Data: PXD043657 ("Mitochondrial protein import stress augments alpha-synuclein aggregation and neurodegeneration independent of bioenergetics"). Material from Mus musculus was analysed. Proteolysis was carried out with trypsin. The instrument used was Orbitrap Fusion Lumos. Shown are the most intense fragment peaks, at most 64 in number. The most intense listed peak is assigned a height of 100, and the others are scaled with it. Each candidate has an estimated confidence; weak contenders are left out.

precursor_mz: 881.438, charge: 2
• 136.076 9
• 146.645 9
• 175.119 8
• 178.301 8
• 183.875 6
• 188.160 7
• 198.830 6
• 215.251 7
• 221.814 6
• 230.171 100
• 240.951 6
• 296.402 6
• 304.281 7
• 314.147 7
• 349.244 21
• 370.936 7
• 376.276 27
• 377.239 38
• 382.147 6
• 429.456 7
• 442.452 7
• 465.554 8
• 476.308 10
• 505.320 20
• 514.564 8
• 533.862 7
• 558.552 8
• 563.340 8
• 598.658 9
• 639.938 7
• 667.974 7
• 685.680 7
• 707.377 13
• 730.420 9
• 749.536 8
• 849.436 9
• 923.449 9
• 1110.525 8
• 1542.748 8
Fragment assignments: 376.276: y1+ +K(tmt); 505.320: y2+ +E; 707.377: y4+ +SD; 923.449: y6+ +TD; 377.239: b1+ +(tmt)-F; 476.308: b2+ +V; 563.340: b3+ +S; 349.244: a1+; 849.436: parent-CH4SO++; 230.171: cleaved tag
Call: (tmt)-FVSM(ox)ETDSDEK(tmt)
ID confidence: near certain, 99%
PTMs: a TMT 6/10/11-plex tag on the N-terminus, oxidation on M4 and a TMT 6/10/11-plex tag on K11
Chemical formula: C69[13C]8H122N14[15N]2O28S
Theoretical neutral mass: 1760.8544 Da
Intensity explained: 54%
Cleavages seen: 7 of 10
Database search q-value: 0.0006
Observed mass: 1760.861 Da